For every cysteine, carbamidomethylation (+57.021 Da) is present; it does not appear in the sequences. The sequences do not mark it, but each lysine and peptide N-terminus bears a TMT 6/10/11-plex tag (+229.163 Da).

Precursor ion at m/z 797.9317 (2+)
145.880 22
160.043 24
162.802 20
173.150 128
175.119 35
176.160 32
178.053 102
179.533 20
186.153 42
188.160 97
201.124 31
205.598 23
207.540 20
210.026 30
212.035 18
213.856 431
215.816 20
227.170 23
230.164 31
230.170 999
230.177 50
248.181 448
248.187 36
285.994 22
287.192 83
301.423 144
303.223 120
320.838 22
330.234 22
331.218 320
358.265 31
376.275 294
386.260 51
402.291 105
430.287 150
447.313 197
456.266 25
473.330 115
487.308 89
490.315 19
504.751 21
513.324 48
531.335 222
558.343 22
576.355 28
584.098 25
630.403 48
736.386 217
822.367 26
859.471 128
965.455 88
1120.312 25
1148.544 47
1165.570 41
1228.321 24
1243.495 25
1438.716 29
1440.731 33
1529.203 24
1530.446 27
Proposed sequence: TVTVNDCEAK (prob. 99%)
Modifications: only the fixed ones; Calculated mass: 1593.8438 Da; Species: Mus musculus; Neutral mass: 1593.849 Da; Residues whose order the peaks leave open: N5-D6
Matched peaks: y1 +K 376.275; y2 +A 447.313; y3 +E 576.355; y4 +C 736.386; y6 +ND 965.455; y8 +TV 1165.570; b1 +T 331.218; b2 +V 430.287; b3 +T 531.335; b4 +V 630.403; b6 +ND 859.471; b8 +CE 1148.544; y1-H2O 358.265; y3-H2O 558.343; b3-H2O 513.324; a1 303.223; a2 402.291; tag ion 230.170

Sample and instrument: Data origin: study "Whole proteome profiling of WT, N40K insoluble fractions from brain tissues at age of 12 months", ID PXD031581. This sample is of Mus musculus origin. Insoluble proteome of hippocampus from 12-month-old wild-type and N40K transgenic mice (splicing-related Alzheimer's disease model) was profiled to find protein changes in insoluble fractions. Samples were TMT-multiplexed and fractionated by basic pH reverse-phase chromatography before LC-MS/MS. Sample conditions: run type: fraction series; material: hippocampus; time: 12 months of age; extract: RIPA-insoluble fraction (8 M urea, 2% SDS); tmt mix: wild type and N40K transgenic; fraction: 34. enzyme=trypsin. Measured on Q Exactive HF (HCD).